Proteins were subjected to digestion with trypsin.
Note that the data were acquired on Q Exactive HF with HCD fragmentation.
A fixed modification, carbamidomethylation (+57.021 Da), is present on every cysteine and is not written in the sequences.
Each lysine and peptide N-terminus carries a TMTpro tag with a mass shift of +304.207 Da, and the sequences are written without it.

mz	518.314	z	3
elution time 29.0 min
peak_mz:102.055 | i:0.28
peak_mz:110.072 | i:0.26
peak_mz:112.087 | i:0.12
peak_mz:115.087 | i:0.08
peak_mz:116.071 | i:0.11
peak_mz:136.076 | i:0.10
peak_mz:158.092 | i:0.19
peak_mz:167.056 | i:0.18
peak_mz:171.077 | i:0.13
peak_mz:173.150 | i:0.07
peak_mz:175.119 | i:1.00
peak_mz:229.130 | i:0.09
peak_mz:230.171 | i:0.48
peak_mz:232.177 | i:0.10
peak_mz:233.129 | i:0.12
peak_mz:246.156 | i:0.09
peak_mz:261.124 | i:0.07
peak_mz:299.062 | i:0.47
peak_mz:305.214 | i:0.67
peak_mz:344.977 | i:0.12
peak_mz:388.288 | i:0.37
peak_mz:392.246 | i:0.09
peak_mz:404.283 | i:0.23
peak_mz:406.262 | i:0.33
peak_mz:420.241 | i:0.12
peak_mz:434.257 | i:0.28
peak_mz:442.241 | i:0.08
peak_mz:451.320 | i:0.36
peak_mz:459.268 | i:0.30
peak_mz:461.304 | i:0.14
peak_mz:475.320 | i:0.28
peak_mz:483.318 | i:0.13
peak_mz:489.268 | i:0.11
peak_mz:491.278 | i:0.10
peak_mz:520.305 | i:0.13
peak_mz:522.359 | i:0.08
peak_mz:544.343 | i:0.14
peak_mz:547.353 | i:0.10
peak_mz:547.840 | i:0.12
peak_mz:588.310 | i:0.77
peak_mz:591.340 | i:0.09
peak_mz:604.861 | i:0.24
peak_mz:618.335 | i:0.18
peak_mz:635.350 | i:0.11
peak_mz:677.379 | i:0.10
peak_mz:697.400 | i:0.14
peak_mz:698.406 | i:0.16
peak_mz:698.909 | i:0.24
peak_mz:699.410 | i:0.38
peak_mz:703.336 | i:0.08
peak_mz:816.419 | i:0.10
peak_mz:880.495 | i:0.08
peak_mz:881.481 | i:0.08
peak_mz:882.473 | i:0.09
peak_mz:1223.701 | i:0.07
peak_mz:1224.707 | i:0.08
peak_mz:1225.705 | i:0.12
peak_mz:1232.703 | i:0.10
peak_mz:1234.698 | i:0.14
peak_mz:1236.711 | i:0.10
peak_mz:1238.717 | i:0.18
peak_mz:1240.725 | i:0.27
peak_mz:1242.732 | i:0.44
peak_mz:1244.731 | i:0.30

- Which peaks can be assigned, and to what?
  102.055 Imm-E | 112.087 Imm-R-NH3 | 158.092 y1-NH3 | 175.119 y1 | 229.130 y2-NH3 | 246.156 y2 | 305.214 intact tag | 442.241 y4-NH3 | 459.268 y4 | 483.318 b3²⁺ | 547.840 b4²⁺ | 588.310 y5 | 604.861 b5²⁺ | 703.336 y6 | 816.419 y7

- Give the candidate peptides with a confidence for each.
  1. KIDENVAR [0.99]